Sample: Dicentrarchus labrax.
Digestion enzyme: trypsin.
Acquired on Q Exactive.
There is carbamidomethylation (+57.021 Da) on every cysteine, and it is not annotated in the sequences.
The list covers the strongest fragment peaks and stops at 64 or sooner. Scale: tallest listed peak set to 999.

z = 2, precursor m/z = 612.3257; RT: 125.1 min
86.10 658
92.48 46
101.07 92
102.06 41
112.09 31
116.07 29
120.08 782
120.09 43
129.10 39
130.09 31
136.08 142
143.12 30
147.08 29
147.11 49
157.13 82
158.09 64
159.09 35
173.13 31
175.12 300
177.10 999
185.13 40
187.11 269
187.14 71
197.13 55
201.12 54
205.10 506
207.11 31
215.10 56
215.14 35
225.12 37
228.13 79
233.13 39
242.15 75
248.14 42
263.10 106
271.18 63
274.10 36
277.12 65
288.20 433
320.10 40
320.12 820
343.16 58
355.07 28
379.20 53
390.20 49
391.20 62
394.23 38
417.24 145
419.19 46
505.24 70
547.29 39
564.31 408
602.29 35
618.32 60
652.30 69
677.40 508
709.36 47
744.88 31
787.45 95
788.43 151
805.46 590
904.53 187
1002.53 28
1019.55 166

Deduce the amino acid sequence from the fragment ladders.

The precursor's neutral mass is 1222.637 Da, given m/z 612.3257 and charge 2+.

y ladder from the C-terminus, baseline water + proton = 19.018:
y1 175.12: +156.10 = R
y2 288.20: +113.08 = L/I
y3 417.24: +129.04 = E
y4 564.31: +147.07 = F
y5 677.40: +113.09 = L/I
y6 805.46: +128.06 = Q
y7 904.53: +99.07 = V
y8 1019.55: +115.02 = D
Interval from the last y ion to the full peptide (MH+): 204.09 = maybe F + G; order not shown

b series, reading in from the N-terminus, initial value a proton (1.007):
b2 205.10: +204.09 = maybe F + G; order not shown
b3 320.12: +115.02 = D
b4 419.19: +99.07 = V

Together the steps give [204.09 Da]DVQLFELR, with each open stretch written as its mass. L stands for leucine or isoleucine, which have the same mass.

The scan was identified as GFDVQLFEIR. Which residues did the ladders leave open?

The gap of 204.09 is GF, calculated 204.090.
Its calculated mass is 1222.635 Da, and the precursor gives 1222.637.

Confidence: 0.99
Marked peaks:
86.10: immonium L/I
101.07: immonium Q
102.06: immonium E
112.09: immonium R-NH3
120.08: immonium F
158.09: y_1-NH3+
175.12: y_1+
177.10: a_2+
187.11: internal DV-CO
205.10: b_2+
215.10: internal DV
228.13: internal VQ
242.15: internal QL
263.10: internal FD
271.18: y_2-NH3+
277.12: internal FE
288.20: y_2+
320.12: b_3+
343.16: internal DVQ
390.20: internal LFE
391.20: a_4+
394.23: y_6-H2O++
417.24: y_3+
419.19: b_4+
547.29: y_4-NH3+
564.31: y_4+
677.40: y_5+
787.45: y_6-H2O+
788.43: y_6-NH3+
805.46: y_6+
904.53: y_7+
1002.53: y_8-NH3+
1019.55: y_8+